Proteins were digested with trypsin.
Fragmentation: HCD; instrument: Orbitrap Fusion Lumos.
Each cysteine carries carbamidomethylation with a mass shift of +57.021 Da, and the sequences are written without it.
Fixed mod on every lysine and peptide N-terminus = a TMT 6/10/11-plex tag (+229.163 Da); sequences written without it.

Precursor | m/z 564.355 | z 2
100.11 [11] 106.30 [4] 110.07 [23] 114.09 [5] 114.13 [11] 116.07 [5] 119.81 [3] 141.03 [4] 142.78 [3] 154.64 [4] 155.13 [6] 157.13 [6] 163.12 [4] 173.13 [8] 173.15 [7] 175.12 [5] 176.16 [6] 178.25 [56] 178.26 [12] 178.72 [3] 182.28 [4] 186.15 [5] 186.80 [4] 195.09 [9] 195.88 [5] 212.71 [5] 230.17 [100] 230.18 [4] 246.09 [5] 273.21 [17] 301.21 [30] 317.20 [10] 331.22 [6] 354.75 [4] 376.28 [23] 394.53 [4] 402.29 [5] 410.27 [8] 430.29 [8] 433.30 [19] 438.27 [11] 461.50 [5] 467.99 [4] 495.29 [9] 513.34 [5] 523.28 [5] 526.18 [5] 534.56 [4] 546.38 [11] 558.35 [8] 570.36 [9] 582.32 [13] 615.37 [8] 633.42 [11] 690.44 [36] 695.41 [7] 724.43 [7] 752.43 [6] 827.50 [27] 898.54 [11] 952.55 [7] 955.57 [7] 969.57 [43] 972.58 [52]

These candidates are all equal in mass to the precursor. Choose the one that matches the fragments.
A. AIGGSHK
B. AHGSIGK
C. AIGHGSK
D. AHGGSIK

Pick B, AHGSIGK. Matching b and y ions: 6 for A, 12 for B, 4 for C and 9 for D.

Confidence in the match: near certain
Peak identities: imm H 110.07, cleaved tag 230.17, a1 273.21, b1 301.21, y1 376.28, a2 410.27, y2 433.30, b2 438.27, b3 495.29, y3 546.38, b4 582.32, y4 633.42, y5 690.44, b5 695.41, a6 724.43, b6 752.43, y6 827.50